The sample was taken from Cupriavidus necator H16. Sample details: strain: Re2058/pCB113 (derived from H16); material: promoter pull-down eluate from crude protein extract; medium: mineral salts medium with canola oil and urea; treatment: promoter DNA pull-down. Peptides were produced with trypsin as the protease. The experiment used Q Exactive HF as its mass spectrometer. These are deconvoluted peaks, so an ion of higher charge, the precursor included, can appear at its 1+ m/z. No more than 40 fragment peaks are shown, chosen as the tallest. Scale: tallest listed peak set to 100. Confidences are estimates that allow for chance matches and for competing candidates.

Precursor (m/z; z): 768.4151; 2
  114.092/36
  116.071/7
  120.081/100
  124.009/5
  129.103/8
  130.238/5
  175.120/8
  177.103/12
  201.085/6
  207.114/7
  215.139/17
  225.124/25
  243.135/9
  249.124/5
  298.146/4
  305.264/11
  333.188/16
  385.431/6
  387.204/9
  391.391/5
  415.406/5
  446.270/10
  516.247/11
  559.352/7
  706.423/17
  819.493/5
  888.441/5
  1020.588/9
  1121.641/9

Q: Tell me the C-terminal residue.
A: That is arginine (R).

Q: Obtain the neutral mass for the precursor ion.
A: 1534.816 Da [(m/z − 1.00728) × 2].

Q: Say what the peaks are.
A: 120.081: imm. F; 175.120: y1; 249.124: internal-FT; 333.188: y3; 446.270: y4; 516.247: b5; 559.352: y5; 706.423: y6; 819.493: y7; 1020.588: y9; 1121.641: y10

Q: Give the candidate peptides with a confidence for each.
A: (pyro)-QVGFTNSIFIIGTR (confidence 99%)

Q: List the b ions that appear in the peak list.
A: b5.